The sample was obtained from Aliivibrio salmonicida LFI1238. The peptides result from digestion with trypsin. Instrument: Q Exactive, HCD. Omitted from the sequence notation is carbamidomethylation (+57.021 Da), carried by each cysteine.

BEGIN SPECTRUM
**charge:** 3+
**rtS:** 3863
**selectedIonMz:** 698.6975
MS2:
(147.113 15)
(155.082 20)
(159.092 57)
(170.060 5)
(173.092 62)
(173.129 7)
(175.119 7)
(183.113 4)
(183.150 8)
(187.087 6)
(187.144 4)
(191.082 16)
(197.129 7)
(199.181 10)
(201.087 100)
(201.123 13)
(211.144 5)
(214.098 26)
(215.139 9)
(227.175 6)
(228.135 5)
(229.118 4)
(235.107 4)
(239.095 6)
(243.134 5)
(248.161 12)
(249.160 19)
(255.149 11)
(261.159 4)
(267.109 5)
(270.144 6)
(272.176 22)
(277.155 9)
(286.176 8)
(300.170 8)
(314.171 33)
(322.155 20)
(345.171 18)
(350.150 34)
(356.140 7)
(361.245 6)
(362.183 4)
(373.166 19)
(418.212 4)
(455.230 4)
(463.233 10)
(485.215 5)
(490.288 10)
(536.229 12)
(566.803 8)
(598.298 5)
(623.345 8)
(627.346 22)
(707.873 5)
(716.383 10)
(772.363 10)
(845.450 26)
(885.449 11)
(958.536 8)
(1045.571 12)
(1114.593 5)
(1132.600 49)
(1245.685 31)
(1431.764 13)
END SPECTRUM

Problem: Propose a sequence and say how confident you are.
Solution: AEIYWWLSSLFAHELTK, 0.99

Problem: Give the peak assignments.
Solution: 201.087 = b2; 173.092 = a2; 159.092 = Imm-W; 1132.600 = y10; 350.150 = int. YW; 314.171 = b3; 1245.685 = y11; 845.450 = y7; 627.346 = y5; 272.176 = int. WL-CO; 322.155 = int. YW-CO; 373.166 = int. WW; 249.160 = int. IY-CO; 345.171 = int. WW-CO; 147.113 = y1; 1431.764 = y12; 201.123 = int. LS; 536.229 = int. YWW; 248.161 = y2; 1045.571 = y9; 463.233 = int. IYW; 490.288 = y4; 716.383 = y12++; 277.155 = int. IY; 215.139 = int. LT; 566.803 = y10++; 623.345 = y11++; 958.536 = y8; 286.176 = a3; 300.170 = int. WL; 173.129 = int. LS-CO; 197.129 = int. LT-H2O; 361.245 = y3; 267.109 = int. HE; 707.873 = y12-NH3++; 243.134 = int. EI; 1114.593 = y10-H2O; 485.215 = int. FAHE; 183.113 = int. LS-H2O; 187.144 = int. LT-CO; 261.159 = int. LF

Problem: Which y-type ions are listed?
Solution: y1, y2, y3, y4, y5, y7, y8, y9, y10, y11 and y12.

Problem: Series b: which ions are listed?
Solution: b2 and b3.

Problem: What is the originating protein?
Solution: Chaperone protein TorD (torD, B6EH87), residues 12 to 28.

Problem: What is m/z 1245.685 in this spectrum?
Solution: The signal at m/z 1245.685 corresponds to y11, namely the last 11 residues (LSSLFAHELTK), charge 1+.